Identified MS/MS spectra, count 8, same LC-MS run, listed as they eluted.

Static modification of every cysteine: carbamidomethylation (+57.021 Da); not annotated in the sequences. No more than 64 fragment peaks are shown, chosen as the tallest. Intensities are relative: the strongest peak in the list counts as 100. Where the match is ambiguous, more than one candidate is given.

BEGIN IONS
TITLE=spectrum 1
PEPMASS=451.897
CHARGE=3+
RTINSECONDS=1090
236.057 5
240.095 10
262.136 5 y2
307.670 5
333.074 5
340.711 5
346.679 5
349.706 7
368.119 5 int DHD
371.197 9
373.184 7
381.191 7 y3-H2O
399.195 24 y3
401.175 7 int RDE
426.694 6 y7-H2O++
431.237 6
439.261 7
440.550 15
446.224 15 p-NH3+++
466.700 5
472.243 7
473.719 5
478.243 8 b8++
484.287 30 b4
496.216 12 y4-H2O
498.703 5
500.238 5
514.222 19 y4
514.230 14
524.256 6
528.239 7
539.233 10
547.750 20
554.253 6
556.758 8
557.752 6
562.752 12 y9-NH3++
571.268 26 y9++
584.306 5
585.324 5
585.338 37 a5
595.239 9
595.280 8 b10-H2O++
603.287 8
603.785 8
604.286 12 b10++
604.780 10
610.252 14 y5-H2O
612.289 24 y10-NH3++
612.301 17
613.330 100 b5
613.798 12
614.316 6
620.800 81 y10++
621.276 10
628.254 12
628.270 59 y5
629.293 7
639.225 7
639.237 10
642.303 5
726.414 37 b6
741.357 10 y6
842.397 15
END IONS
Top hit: LVRDELNDHDK, confident

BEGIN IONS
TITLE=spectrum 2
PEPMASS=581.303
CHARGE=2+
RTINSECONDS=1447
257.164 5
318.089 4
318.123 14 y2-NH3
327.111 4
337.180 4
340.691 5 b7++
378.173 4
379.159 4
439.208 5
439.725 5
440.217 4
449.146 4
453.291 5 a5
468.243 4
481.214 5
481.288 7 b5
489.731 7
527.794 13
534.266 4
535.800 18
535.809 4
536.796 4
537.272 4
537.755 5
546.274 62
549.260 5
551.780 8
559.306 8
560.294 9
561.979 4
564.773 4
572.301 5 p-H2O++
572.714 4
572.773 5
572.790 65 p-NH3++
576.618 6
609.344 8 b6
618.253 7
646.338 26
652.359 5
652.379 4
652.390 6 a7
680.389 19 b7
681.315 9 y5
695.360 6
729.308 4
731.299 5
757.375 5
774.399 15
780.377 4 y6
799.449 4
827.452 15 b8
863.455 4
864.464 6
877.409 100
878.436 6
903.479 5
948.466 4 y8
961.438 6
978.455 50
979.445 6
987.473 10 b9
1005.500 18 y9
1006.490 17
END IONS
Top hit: RGAPVQAFCR, confident

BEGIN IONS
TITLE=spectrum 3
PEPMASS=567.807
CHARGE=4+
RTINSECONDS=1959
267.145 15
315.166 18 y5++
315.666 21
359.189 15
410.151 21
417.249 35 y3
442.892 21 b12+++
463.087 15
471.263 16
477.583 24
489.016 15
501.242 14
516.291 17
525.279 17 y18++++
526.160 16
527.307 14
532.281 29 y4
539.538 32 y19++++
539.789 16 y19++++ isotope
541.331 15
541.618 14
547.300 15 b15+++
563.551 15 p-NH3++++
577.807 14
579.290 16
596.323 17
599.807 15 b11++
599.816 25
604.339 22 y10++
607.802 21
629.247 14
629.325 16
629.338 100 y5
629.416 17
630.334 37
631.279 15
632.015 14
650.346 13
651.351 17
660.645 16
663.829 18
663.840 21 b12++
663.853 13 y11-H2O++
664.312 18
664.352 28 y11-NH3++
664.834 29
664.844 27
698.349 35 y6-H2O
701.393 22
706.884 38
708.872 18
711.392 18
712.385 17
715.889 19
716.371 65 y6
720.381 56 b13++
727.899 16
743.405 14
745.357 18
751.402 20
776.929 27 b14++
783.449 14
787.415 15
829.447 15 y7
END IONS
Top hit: LGFHAGLEVHHQIISPDNRK, fairly confident

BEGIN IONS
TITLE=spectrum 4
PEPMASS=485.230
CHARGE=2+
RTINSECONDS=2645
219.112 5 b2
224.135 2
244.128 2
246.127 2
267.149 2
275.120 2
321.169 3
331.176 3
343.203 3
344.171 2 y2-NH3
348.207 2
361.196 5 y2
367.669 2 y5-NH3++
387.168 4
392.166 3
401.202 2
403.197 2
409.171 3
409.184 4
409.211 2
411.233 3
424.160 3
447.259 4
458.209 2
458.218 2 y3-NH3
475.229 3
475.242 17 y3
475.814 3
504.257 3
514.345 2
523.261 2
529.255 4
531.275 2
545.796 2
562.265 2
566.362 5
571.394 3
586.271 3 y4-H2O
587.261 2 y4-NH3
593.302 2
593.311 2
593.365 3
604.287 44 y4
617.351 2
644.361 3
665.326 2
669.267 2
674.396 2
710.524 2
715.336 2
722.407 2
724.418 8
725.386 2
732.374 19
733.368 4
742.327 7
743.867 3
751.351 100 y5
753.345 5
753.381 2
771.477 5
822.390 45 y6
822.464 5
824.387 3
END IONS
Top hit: FAFENWR, confident

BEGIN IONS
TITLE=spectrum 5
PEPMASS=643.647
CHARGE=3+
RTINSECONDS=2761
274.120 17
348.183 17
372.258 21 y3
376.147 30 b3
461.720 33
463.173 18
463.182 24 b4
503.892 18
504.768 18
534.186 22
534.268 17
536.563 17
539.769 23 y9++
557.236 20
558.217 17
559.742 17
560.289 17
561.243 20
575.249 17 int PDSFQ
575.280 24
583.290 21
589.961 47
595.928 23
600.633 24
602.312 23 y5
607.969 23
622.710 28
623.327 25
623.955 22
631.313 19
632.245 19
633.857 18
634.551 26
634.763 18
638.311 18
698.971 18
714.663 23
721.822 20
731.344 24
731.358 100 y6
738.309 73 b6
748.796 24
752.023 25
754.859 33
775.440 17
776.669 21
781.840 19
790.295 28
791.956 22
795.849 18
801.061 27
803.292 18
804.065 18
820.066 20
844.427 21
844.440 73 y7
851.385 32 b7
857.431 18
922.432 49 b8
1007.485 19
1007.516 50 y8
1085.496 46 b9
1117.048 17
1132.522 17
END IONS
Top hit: YPDSFQLAYLEDDPKK, fairly confident

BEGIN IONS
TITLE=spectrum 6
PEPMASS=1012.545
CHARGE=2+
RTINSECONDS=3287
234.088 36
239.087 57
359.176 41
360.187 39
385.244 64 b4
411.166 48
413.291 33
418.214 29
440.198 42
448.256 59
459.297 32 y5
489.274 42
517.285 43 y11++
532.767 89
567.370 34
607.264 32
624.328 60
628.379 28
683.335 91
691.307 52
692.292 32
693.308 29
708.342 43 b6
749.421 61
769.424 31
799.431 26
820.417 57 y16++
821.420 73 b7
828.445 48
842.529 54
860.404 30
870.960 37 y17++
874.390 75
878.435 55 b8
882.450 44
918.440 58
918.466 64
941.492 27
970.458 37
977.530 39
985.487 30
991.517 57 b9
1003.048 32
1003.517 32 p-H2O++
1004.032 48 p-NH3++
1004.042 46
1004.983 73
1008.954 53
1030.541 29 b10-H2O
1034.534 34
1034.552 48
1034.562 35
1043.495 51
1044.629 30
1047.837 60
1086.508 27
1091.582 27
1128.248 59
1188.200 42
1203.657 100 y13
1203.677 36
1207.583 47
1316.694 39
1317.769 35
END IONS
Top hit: ILGTCYIGLGTSDTLGGVVK, fairly confident

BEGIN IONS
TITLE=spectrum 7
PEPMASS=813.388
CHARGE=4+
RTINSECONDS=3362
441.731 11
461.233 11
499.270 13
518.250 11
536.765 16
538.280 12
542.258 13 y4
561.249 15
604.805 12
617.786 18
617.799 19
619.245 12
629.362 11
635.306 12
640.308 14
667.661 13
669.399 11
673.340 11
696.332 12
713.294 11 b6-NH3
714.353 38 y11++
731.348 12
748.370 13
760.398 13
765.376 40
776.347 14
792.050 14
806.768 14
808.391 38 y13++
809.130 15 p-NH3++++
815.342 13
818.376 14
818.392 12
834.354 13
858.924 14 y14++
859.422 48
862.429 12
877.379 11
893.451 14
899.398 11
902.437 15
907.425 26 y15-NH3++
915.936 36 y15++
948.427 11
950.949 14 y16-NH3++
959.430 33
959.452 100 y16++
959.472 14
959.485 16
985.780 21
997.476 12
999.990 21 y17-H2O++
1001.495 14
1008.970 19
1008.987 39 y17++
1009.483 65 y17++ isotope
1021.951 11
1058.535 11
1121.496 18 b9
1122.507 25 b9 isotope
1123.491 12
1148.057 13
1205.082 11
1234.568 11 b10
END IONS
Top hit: LMQENNLDYIVSNTSTPDYFHLIEHEK, fairly confident

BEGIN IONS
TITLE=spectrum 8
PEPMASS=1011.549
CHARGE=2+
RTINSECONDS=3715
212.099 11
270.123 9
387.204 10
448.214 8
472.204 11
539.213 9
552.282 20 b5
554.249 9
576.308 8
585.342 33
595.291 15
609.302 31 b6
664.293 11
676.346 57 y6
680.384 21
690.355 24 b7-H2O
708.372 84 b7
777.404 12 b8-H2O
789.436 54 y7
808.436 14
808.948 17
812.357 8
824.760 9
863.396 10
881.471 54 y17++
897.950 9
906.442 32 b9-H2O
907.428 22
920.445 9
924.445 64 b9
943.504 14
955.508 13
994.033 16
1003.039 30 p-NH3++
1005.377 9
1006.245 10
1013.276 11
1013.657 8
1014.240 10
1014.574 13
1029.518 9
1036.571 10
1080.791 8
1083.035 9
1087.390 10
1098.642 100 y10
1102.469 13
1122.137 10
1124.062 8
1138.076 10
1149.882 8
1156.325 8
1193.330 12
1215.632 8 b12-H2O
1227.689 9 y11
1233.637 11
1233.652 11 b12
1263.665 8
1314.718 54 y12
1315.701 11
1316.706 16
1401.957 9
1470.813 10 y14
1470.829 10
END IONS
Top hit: IFFGSGVSEPLVLTGELEK, fairly confident

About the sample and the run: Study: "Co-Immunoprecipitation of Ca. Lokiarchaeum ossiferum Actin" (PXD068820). Biological source: Candidatus Lokiarchaeum ossiferum. The study asks which proteins interact with the archaeal actin homologue (Lokiactin) in the Asgard archaeon Candidatus Lokiarchaeum ossiferum, as part of work on actin-dependent protrusion dynamics and crawling motility. Formaldehyde-crosslinked enrichment cultures were lysed, and Lokiactin complexes were immunoprecipitated with an anti-Lokiactin antibody, with IgG beads as the negative control, in replicate pull-downs. Enzyme used for proteolysis: trypsin. Spectra were acquired on timsTOF HT.